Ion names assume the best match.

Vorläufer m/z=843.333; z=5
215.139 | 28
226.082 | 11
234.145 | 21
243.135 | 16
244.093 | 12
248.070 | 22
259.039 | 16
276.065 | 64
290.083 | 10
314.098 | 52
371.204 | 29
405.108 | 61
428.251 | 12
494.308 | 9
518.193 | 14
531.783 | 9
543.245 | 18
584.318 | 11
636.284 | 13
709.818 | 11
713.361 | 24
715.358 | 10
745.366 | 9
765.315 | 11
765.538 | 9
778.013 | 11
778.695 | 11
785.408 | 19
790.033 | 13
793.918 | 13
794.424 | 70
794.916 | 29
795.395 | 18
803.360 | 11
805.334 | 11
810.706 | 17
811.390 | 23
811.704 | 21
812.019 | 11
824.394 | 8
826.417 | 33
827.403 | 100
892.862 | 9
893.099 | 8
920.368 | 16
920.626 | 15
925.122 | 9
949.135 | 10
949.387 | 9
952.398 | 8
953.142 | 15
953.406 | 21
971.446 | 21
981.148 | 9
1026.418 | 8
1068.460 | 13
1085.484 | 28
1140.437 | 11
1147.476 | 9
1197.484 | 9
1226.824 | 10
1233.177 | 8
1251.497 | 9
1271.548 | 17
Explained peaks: 234.145 y2+, 248.070 a2+, 276.065 b2+, 371.204 y3+, 405.108 b3+, 518.193 b4+, 543.245 y9++, 584.318 y5+, 636.284 y11++, 709.818 y12++, 713.361 y6+, 824.394 y7-H2O+, 971.446 y8+, 1068.460 y9-NH3+, 1085.484 y9+, 1197.484 y10-NH3+, 1271.548 y11+
Proposed peptides:
1) DC[+57.0215]ELENQEAHEQDGNDELKDS[+79.9663]EEFGENEEENVHSK 90%
Mods: carbamidomethylation on C2 and phosphorylation on S21 | Explained intensity: 32% | Bond coverage: 11 of 34 | Protein: SAFB-like transcription modulator (SLTM, Q9NWH9) | Protein's organism: Homo sapiens | Neutral mass: 4211.629 Da

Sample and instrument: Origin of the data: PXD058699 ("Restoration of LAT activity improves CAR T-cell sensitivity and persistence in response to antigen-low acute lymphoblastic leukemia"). The material is from Homo sapiens. Sample details: strain: Jurkat (CD22BBz CAR clone) co-incubated with NALM6; material: cells; time: 15 min co-incubation; extract: phosphopeptides (TiO2 and Fe-NTA enrichment); fraction: high pH fraction 5. Proteins were digested with trypsin. Instrument used: Q Exactive HF-X. Fragmentation used: HCD.